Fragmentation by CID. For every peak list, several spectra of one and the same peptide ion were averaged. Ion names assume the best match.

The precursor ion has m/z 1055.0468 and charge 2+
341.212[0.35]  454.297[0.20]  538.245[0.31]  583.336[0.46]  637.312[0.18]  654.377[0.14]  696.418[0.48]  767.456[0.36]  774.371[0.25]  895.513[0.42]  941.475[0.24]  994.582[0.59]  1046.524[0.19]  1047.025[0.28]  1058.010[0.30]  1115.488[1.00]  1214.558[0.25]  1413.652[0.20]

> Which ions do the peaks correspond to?
* 341.212 = b_3
* 454.297 = b_4
* 538.245 = y_4
* 583.336 = b_5
* 637.312 = y_5
* 696.418 = b_6
* 767.456 = b_7
* 774.371 = y_6
* 895.513 = b_8
* 941.475 = y_16^2+
* 994.582 = b_9
* 1046.524 = parent-NH3^2+
* 1047.025 = parent-NH3^2+ iso1
* 1115.488 = y_9
* 1214.558 = y_10
* 1413.652 = y_12

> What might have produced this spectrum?
VQLLEIAQVPDEHVN[Deamidated]EFK
P(correct): 0.99